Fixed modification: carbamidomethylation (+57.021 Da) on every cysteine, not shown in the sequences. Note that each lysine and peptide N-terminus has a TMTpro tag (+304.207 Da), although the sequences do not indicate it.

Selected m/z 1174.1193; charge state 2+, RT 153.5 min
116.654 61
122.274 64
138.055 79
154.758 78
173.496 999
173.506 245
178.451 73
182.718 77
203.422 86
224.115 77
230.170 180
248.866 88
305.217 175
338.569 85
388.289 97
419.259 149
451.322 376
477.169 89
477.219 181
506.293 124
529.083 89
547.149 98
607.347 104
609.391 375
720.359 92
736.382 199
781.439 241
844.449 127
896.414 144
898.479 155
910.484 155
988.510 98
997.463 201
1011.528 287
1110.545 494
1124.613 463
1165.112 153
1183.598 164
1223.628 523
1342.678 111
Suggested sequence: NSTECTLILTEGDSAK (prob. 99%)
Chemical formula: C86[13C]14H169N21[15N]4O36S
Precursor error: +0.3 ppm
Matched intensity: 53%
Cleavages seen: 12 of 15
Order not fixed by the main ion series: T3-E4, G12-D13, S14-A15
Fragment ions:
116.654 61 none
122.274 64 none
138.055 79 none
154.758 78 none
173.496 999 none
173.506 245 none
178.451 73 none
182.718 77 none
203.422 86 none
224.115 77 none
230.170 180 none
248.866 88 none
305.217 175 whole tag
338.569 85 none
388.289 97 none
419.259 149 b1
451.322 376 y1
477.169 89 none
477.219 181 none
506.293 124 b2
529.083 89 none
547.149 98 none
607.347 104 none
609.391 375 y3
720.359 92 none
736.382 199 b4
781.439 241 y5
844.449 127 none
896.414 144 b5
898.479 155 none
910.484 155 y6
988.510 98 none
997.463 201 b6
1011.528 287 y7
1110.545 494 b7
1124.613 463 y8
1165.112 153 precursor-H2O^2+
1183.598 164 none
1223.628 523 b8
1342.678 111 none

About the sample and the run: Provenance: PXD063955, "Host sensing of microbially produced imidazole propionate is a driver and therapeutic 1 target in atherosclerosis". Sample: Mus musculus. The protease here was trypsin. The instrument in this experiment was Orbitrap Fusion; ions were fragmented by HCD.